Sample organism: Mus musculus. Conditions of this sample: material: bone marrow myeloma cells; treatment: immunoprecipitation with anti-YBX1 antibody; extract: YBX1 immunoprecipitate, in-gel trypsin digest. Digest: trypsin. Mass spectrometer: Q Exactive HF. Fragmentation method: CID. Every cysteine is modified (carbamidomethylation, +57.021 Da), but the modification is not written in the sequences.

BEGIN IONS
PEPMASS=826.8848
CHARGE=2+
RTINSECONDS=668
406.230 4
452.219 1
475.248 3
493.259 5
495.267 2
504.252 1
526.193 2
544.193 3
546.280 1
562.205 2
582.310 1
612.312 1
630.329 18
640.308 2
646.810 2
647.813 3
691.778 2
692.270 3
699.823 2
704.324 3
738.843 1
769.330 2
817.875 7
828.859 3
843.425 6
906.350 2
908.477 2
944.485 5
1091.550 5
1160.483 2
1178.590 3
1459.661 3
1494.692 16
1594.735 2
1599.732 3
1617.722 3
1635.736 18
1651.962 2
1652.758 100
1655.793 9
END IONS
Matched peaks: 406.230 is y4 | 493.259 is y5 +S | 630.329 is y6 +H | 843.425 is y8 +NV | 944.485 is y9 +T | 1091.550 is y10 +F | 546.280 is y10++ | 1178.590 is y11 +S | 646.810 is y12++ +N | 704.324 is y13++ +D | 1494.692 is y14 +S | 562.205 is b6 | 1160.483 is b11 | 475.248 is y5-H2O | 612.312 is y6-H2O | 738.843 is y14-H2O++ | 544.193 is b6-H2O | 906.350 is b9-H2O | 817.875 is precursor-H2O++ | 1652.758 is precursor
Peptide: SASDNSFTNVHSTSAK, firm, 99%
Mods: none; Chemical formula: C67H105N21O28; Calculated mass: 1651.7438 Da; Precursor error: +6.8 ppm; Intensity explained: 74%; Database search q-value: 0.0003; Taxon: Mus musculus; Observed mass: 1651.755 Da; Order taken from the database: S1-A2, N9-V10, T13-K16